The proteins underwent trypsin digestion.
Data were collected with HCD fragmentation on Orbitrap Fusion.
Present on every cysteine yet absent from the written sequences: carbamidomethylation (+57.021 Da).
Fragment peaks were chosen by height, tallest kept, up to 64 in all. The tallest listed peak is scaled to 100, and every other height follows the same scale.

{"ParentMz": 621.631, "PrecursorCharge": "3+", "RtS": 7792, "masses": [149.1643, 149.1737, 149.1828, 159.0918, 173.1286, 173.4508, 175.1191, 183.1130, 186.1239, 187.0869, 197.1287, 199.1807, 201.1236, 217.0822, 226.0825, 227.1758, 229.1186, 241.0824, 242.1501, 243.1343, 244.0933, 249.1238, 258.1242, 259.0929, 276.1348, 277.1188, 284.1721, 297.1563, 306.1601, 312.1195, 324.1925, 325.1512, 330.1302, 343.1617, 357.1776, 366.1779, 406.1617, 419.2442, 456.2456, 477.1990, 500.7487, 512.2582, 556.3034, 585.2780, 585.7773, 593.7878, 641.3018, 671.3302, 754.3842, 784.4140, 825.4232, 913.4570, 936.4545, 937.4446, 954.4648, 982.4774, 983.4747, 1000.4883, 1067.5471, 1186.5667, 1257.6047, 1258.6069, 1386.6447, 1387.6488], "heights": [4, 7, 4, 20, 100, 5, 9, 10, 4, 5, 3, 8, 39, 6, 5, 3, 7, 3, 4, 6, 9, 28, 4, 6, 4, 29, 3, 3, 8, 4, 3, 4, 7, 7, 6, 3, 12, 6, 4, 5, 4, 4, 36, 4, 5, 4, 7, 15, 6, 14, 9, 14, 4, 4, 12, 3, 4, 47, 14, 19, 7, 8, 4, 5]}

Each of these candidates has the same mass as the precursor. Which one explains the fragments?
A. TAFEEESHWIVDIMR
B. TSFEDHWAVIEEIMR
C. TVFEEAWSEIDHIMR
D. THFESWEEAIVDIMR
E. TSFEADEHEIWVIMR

C fits best.

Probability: 0.99
Peak labels:
173.1286  a2
1000.4883  y8
201.1236  b2
556.3034  y4
277.1188  internal FE
249.1238  internal FE-CO
159.0918  imm W
1186.5667  y9
671.3302  y5
913.4570  y7
784.4140  y6
406.1617  internal FEE
183.1130  b2-H2O
175.1191  y1
306.1601  y2
1258.6069  y10 13C
330.1302  internal EEA
1257.6047  y10
229.1186  internal ID
217.0822  internal SE
243.1343  internal EI
259.0929  internal EE
419.2442  y3
1387.6488  y11 13C
585.7773  y9-NH3 2+ 13C
477.1990  internal FEEA
585.2780  y9-NH3 2+
500.7487  y8 2+
258.1242  internal AW
312.1195  internal EEA-H2O
1386.6447  y11
593.7878  y9 2+
366.1779  internal IDH
982.4774  y8-H2O
241.0824  internal EE-H2O